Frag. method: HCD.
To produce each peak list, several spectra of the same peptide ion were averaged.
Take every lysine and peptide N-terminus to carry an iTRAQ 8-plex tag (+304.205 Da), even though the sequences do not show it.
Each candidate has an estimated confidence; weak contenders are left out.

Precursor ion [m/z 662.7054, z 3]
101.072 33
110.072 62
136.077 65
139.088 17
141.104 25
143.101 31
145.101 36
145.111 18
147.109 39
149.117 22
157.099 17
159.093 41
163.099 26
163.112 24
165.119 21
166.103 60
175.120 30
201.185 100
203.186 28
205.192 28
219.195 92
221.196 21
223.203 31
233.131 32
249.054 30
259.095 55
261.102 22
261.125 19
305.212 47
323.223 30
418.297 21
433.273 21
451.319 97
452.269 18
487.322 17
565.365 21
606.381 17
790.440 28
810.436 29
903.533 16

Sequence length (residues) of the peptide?
Residues: 11.

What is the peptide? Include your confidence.
QQTQLFNAWNK
Confidence: very strong, 99%
Competing matches: n/a

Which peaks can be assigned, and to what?
y1 at 451.319, intact tag at 305.212, imm W at 159.093, imm Q at 101.072, b4 at 790.440, y2 at 565.365, b1 at 433.273, b5 at 903.533

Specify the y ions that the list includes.
y1 and y2.

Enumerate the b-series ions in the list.
b1, b4 and b5.